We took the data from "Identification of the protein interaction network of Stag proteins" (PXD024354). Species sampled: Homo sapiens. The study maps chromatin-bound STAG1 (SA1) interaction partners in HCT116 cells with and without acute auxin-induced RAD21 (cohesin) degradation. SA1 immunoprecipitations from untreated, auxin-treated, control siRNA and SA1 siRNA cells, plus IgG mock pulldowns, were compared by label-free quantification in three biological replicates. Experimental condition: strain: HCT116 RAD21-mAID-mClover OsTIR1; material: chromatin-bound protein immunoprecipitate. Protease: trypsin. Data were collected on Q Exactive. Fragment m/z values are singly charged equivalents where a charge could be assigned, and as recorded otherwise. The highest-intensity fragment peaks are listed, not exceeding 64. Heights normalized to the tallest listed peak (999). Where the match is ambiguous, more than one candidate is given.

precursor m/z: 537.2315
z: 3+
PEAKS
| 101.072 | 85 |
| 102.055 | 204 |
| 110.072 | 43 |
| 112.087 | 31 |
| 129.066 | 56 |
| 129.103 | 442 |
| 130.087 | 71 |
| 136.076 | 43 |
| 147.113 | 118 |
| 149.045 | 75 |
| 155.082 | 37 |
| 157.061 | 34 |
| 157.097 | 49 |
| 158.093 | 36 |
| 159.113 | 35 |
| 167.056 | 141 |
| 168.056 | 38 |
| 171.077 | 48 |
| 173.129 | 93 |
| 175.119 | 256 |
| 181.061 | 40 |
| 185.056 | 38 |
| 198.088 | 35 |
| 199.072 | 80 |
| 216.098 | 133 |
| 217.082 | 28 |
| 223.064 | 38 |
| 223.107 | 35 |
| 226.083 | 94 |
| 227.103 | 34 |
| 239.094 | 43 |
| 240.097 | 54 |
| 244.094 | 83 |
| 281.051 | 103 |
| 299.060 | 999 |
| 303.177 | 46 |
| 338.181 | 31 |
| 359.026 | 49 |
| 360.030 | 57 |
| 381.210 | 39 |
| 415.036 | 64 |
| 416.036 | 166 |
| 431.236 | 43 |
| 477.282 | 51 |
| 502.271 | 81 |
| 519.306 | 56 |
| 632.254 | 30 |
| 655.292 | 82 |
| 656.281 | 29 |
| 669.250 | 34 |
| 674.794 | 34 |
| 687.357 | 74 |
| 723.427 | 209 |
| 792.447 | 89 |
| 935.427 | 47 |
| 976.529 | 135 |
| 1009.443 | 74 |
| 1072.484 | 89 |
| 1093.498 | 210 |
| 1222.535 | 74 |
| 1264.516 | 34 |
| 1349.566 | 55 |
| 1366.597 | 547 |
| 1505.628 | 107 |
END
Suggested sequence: NEGSESAPEGQAQQR and a sodium ion in place of a proton (+21.982 Da), position not fixed by the fragments, probability 90%
Protein match: Y-box-binding protein 1 (YBX1, P67809); Residues: 171-185; Protein's organism: Homo sapiens
Matched peaks:
101.072 imm(Q)
102.055 imm(E)
112.087 imm(R-NH3)
158.093 y1-NH3+
175.119 y1+
216.098 a2+
226.083 b2-H2O+
244.094 b2+
303.177 y2+
431.236 y3+
502.271 y4+
655.292 y12++
674.794 y13-H2O++
687.357 y6+
935.427 y8+
1093.498 y10+
1222.535 y11+
1349.566 y13-NH3+
1366.597 y13+